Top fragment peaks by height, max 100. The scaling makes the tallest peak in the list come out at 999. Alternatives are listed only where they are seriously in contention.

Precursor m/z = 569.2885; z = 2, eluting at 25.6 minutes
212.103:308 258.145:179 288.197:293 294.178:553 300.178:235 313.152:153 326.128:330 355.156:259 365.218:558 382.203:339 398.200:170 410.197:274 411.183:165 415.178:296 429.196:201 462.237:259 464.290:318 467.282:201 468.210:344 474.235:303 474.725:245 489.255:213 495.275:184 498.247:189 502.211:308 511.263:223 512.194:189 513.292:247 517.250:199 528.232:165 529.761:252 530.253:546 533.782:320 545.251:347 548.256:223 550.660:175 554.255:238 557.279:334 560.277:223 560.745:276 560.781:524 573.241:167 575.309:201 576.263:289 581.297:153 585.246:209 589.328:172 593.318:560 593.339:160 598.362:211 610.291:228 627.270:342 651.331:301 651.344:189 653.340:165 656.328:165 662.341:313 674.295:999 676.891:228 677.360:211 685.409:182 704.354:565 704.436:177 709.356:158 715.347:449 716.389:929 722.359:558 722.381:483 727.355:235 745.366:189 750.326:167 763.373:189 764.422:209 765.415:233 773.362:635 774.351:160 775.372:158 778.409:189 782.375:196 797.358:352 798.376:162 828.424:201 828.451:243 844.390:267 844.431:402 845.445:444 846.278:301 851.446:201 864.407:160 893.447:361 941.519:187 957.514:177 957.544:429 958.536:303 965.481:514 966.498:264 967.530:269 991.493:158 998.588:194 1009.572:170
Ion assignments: 294.178 is y2; 365.218 is y3; 464.290 is y4; 593.339 is y5; 722.381 is y6; 965.481 is y8; 533.782 is y9++; 545.251 is b5; 674.295 is b6; 773.362 is b7; 844.390 is b8; 575.309 is y5-H2O; 704.354 is y6-H2O; 474.235 is y8-H2O++; 474.725 is y8-NH3++; 398.200 is b4-H2O; 528.232 is b5-NH3; 745.366 is a7; 560.277 is precursor-H2O++; 560.781 is precursor-NH3++; 429.196 is int EEVA; 502.211 is int DKEE
Likeliest peptide: ATDKEEVAFK (99%)
Modifications: none; Calculated mass: 1136.5714 Da; Intensity explained: 29%; Bond coverage: 7 of 9; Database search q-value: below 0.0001; Measured neutral mass: 1136.562 Da; Specificity: one end was not made by the enzyme

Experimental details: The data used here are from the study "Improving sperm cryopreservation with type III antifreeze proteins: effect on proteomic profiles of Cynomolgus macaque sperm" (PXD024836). Sample conditions: organism: Macaca fascicularis; material: sperm. The digesting enzyme was trypsin. MS/MS acquired on timsTOF Pro.